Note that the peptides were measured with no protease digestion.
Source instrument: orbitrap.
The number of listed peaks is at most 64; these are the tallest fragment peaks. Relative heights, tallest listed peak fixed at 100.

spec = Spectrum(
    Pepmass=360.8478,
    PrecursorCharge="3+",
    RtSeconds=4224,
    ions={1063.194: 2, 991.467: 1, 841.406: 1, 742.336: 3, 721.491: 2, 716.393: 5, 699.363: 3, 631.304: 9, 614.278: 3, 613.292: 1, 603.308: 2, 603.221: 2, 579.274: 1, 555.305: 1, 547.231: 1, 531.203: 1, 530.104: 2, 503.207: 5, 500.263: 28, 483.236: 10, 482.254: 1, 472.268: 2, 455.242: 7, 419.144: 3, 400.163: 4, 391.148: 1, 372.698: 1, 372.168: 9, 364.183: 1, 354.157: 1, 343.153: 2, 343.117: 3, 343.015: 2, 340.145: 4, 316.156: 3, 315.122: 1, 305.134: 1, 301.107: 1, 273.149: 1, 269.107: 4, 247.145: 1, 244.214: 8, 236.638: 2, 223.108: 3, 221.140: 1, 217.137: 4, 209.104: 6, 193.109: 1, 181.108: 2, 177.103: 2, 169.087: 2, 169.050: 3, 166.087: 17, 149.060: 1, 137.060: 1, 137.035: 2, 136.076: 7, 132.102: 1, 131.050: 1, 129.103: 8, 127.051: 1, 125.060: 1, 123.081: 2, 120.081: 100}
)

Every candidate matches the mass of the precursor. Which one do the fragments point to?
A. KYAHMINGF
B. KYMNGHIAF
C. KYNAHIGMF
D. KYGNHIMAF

Choice A, KYAHMINGF. The b and y ion matches total 6 for A, 1 for B, 1 for C and 1 for D.

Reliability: 0.99
Peak annotations: immonium F (120.081), immonium Y (136.076), y1 (166.087), internal-AH-CO (181.108), internal-AH (209.104), y2 (223.108), internal-HM (269.107), b5 2+ (316.156), internal-AHM (340.145), b6-NH3 2+ (364.183), internal-YAH (372.168), b6 2+ (372.698), a4 (472.268), b4-H2O (482.254), b4-NH3 (483.236), b4 (500.263), internal-YAHM (503.207), a5 (603.308), b5-H2O (613.292), b5-NH3 (614.278), b5 (631.304), b7-NH3 (841.406)